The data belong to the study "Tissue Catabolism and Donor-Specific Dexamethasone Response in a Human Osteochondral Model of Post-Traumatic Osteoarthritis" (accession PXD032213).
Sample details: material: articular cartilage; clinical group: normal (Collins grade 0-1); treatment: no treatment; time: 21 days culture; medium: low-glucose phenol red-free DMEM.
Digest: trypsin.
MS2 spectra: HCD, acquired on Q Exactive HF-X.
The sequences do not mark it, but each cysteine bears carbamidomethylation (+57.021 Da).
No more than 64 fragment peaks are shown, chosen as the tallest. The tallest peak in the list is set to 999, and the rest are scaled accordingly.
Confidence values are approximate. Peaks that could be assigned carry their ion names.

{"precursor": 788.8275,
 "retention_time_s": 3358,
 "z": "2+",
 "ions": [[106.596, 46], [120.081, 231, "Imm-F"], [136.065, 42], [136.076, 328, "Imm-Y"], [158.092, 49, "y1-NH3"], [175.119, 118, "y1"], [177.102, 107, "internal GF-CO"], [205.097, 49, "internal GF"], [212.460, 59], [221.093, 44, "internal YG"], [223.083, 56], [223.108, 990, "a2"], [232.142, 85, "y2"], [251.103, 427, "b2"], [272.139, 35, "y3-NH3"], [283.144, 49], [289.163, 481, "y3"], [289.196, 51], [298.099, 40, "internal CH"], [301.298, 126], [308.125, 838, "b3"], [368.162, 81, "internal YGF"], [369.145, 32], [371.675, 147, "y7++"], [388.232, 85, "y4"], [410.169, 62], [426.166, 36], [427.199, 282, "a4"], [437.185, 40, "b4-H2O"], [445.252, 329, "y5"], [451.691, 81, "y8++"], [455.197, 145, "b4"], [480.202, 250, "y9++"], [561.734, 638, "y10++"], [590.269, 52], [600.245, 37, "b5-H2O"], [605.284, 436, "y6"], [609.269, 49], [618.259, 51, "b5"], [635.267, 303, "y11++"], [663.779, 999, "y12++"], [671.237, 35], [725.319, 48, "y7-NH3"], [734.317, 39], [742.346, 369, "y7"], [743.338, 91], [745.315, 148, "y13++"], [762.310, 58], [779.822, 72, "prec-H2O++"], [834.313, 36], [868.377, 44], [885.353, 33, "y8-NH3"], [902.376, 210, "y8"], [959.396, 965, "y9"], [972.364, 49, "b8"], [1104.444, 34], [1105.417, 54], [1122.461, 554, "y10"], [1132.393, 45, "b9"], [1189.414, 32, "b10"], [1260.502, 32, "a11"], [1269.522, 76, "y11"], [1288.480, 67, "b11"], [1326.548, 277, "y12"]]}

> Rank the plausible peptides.
SYGFYGCHCGVGGR
Estimated confidence: very high
Competing matches: none close

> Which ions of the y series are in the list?
y1, y2, y3, y4, y5, y6, y7, y8, y9, y10, y11, y12 and y13.

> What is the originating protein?
Phospholipase A2, membrane associated (PLA2G2A, P14555), residues 40 to 53.

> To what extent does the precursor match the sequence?
Theoretical m/z 788.8246; mass error +3.6 ppm.